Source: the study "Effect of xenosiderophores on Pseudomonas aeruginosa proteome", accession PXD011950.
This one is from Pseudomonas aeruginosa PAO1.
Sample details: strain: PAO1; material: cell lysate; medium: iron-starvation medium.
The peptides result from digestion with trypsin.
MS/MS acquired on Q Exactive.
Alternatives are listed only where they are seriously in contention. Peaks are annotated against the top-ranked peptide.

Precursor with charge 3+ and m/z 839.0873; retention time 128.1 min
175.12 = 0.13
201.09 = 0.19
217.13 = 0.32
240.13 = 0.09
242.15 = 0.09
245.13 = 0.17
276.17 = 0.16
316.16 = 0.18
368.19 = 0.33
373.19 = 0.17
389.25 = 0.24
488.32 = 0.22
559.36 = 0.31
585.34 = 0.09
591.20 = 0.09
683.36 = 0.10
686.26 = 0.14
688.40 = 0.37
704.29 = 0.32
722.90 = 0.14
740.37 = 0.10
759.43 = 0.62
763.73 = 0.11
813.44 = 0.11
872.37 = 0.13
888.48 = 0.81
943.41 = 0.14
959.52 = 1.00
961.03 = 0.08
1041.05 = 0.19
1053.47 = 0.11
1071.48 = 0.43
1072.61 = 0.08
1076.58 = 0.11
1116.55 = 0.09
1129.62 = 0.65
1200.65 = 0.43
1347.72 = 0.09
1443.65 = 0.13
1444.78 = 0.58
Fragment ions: y(1) +R (175.12) | y(2) +T (276.17) | y(3) +L (389.25) | y(4) +V (488.32) | y(5) +A (559.36) | y(6) +E (688.40) | y(7) +A (759.43) | y(8) +E (888.48) | y(9) +A (959.52) | y(11) +GL (1129.62) | y(12) +A (1200.65) | y(13) +F (1347.72) | y(14) +P (1444.78) | y(14)^2 (722.90) | b(2) +AE (201.09) | b(6) (591.20) | b(7) +L (704.29) | b(9) +PA (872.37) | b(10) +A (943.41) | b(11) +Q (1071.48) | b(15) (1443.65) | b(11)-18 (1053.47) | int. PF-28 (217.13) | int. PAA (240.13) | int. AGL (242.15) | int. PF (245.13) | int. PFA (316.16) | int. PAAQ (368.19) | int. QPF (373.19)
Top candidate: AEGSMDLPAAQPFAGLAEAEAVLTR
Chance of being right: 0.99
Elemental formula: C109H175N29O37S; Theoretical neutral mass: 2514.2424 Da; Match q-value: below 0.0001; Protein: Pyochelin synthetase PchE (pchE, G3XCV2); Protein positions: 996-1020; Taxon: Pseudomonas aeruginosa; Residues the ladder does not order: A1-E2, G3-D6, P8-A9